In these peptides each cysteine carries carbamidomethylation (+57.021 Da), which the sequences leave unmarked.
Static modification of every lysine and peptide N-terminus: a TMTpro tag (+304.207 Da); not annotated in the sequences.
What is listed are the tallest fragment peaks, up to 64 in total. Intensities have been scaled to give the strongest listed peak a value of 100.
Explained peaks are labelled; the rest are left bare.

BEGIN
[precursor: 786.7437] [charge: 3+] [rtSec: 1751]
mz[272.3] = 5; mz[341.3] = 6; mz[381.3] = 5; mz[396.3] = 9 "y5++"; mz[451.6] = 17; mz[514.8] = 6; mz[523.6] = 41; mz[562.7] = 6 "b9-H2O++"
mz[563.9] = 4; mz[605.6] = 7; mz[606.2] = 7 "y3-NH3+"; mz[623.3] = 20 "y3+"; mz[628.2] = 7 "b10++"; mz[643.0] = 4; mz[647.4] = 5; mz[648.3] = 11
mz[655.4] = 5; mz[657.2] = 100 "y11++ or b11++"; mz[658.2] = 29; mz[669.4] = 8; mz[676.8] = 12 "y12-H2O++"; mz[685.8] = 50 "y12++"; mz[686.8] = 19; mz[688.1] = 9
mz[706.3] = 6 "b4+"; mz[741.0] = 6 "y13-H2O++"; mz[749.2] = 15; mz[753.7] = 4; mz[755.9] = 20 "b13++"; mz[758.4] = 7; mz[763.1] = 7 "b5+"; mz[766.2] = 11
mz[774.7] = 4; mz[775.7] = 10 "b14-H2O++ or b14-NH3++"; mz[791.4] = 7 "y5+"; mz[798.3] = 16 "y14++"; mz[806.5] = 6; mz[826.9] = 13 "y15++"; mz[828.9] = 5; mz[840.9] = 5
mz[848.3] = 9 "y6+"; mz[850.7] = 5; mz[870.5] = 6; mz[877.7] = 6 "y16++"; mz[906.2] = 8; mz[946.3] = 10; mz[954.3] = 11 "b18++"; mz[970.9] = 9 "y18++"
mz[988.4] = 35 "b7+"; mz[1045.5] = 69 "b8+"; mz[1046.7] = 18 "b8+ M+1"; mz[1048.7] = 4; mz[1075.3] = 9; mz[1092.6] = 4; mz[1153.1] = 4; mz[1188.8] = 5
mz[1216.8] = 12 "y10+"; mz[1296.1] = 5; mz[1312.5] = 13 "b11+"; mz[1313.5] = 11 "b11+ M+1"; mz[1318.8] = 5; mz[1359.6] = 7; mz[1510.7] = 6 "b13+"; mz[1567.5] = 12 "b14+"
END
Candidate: NGETGPQGPP(ox)GPTGPAGDK
Confidence: leaning

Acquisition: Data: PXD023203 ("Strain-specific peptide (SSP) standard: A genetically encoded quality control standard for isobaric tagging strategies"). Sample organism: Mus musculus. Sample conditions: material: liver; mixed channels: liver from 8 mouse strains (129S1/SvImJ, A/J, C57BL/6J, CAST/EiJ, NOD/ShiLtJ, NZO/HlLtJ, PWK/PhJ, WSB/EiJ). Digested with trypsin. The measurements used Orbitrap Eclipse as the mass spectrometer and CID for fragmentation. Fragment m/z values are accurate only to about 0.5.